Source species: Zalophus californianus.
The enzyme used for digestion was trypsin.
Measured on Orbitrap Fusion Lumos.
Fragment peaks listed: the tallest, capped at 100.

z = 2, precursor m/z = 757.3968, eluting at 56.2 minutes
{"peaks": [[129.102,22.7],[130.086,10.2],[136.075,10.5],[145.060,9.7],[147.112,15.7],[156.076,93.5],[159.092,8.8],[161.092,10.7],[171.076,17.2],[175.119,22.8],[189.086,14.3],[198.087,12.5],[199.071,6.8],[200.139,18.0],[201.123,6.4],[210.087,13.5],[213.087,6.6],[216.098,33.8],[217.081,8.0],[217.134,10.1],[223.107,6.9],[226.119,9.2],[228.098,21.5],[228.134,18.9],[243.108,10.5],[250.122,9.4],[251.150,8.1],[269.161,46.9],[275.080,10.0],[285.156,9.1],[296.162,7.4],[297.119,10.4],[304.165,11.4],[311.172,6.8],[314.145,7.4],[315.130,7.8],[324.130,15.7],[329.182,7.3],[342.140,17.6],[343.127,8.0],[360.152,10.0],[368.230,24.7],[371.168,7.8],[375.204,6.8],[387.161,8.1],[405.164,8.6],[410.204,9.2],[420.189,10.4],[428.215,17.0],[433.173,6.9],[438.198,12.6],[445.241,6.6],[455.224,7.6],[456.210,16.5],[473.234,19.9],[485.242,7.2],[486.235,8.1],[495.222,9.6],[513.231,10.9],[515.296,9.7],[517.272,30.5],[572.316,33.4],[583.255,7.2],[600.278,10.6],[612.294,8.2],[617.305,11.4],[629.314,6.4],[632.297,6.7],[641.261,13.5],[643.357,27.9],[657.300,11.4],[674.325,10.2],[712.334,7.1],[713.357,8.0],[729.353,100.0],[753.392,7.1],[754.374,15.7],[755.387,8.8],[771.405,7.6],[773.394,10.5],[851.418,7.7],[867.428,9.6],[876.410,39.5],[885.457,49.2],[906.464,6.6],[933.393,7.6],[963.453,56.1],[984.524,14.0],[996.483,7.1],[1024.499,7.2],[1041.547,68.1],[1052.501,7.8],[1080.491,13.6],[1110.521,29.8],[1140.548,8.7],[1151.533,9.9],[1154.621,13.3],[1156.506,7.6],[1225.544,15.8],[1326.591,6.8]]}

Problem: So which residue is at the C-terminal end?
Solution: H = histidine.

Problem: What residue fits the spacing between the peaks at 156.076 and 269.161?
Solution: gap=113.085; residue=leucine or isoleucine (L/I); residue mass=113.084

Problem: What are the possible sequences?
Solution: GSTNLGVNQAGFVLH (99%)

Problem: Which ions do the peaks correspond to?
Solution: b2 (145.060), y1 (156.076), b3-H2O (228.098), y2-H2O (251.150), y2 (269.161), int. NLG (285.156), int. GFV (304.165), int. TNL-H2O (311.172), int. NQA (314.145), int. TNL (329.182), b4-H2O (342.140), b4-NH3 (343.127), b4 (360.152), y3 (368.230), int. NQAG (371.168), int. AGFV (375.204), a5 (445.241), b5-H2O (455.224), b5-NH3 (456.210), b5 (473.234), b6-NH3 (513.231), y4 (515.296), y5 (572.316), b7-NH3 (612.294), b7 (629.314), y6 (643.357), y7-NH3 (754.374), y7 (771.405), y8 (885.457), y9 (984.524), y10 (1041.547), y11 (1154.621)

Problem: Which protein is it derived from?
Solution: Alpha-adducin (ADD1, A0A6J2DE88), residues 210 to 224.

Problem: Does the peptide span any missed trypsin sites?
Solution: No missed cleavages.

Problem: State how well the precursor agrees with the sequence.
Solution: Calculated m/z: 757.3915; error: +7.0 ppm.

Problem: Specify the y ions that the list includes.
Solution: y1, y2, y3, y4, y5, y6, y7, y8, y9, y10 and y11.